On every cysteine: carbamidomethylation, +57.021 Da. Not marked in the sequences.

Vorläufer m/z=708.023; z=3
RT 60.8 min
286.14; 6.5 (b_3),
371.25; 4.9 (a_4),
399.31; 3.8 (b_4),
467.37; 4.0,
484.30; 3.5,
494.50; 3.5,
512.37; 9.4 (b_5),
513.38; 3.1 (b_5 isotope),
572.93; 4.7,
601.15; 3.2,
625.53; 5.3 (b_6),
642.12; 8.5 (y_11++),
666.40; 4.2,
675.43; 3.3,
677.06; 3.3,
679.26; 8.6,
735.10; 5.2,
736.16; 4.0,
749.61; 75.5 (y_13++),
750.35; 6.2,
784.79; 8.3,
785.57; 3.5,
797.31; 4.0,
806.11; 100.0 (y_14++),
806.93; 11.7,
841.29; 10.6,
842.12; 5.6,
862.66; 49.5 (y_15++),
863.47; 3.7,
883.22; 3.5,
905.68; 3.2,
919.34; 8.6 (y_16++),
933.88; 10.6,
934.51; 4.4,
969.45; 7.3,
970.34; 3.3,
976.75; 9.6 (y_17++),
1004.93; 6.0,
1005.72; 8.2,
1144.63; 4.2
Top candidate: LGDLLISQFS(fo)GSNAEQMRK
Match probability: 0.15
Also possible: LGDLLISQFSGS(fo)NAEQMRK [0.15]; something unlisted [0.70]

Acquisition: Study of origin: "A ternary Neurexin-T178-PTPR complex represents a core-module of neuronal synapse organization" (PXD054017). Species in the dataset: Mus musculus and Rattus norvegicus. Sample details: material: brain membrane fraction; genotype: NRX3 knockout; treatment: affinity purification with anti-NRX3; method: Orbitrap Elite, CID top10. Proteolysis was carried out with trypsin. Fragmentation by CID. Fragment tolerance: 0.5 m/z.